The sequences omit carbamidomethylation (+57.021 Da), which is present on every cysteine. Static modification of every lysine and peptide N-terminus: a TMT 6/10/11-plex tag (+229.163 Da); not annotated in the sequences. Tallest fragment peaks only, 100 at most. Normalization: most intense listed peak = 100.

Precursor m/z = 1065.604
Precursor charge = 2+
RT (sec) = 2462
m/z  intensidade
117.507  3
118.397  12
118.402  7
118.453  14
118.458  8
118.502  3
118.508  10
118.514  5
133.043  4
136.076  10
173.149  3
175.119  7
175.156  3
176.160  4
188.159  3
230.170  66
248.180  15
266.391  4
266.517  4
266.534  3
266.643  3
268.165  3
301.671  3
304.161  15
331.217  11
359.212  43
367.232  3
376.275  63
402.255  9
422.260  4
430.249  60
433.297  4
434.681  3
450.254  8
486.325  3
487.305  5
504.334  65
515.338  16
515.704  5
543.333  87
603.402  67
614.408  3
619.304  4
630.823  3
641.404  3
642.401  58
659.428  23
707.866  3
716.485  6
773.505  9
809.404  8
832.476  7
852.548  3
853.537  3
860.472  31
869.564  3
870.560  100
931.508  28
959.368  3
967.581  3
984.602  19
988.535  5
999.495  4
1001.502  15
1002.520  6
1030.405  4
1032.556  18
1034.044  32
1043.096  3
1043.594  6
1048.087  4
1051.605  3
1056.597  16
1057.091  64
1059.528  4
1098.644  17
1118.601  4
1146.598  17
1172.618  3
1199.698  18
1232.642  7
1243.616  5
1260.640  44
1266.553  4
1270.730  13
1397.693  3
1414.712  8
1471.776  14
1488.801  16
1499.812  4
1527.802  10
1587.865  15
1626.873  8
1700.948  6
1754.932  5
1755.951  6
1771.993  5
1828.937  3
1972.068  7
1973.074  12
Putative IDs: {"EAIVW(+31.99)ATNNPGIVQK": 0.90}
Calculated mass: 2129.1886 Da; Intensity explained: 76%; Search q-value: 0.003; Protein match: ABC transporter substrate-binding protein (DQK91_19555, A0A6P1ZEQ2); Protein positions: 292-306; Protein's organism: Oceanidesulfovibrio marinus; Observed mass: 2129.193 Da; Residues whose order the peaks leave open: none
Assigned peaks: 870.56 y6 | 543.33 b3 | 603.40 y3 | 230.17 tag ion | 504.33 y2 | 1057.09 prec-NH3(2+) | 376.28 y1 | 430.25 b2 | 642.40 b4 | 1260.64 b9 | 359.21 b1 | 860.47 b5 | 931.51 b6 | 984.60 y7 | 1199.70 y9 | 1032.56 b7 | 1146.60 b8 | 1098.64 y8 | 1488.80 y11 | 1056.60 prec-H2O(2+) | 515.34 a3 | 1587.87 y12 | 1471.78 y11-NH3 | 1270.73 y10 | 331.22 a1 | 1527.80 b12 | 773.51 y5 | 402.26 a2 | 1414.71 b11 | 1626.87 b13 | 832.48 a5 | 1232.64 a9 | 716.49 y4 | 1700.95 y13 | 487.31 y2-NH3 | 1243.62 b9-NH3 | 1771.99 y14 | 1754.93 b14 | 1118.60 a8 | 1499.81 a12 | 853.54 y6-NH3 | 614.41 a4 | 268.17 PGI internal | 1397.69 b11-NH3 | 486.33 y2-H2O | 967.58 y7-NH3 | 367.23 PGIV internal

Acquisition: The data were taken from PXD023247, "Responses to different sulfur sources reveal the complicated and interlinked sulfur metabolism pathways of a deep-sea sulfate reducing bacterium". Sample source (organism): Oceanidesulfovibrio marinus. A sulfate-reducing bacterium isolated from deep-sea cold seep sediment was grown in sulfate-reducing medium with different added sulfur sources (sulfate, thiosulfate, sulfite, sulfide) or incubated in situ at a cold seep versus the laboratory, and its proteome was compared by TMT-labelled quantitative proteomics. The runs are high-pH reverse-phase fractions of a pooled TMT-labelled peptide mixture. Conditions of this sample: run type: fraction series; strain: CS1; material: cells. Peptides were produced with trypsin as the protease. Instrument: Q Exactive Plus (fragmentation by HCD).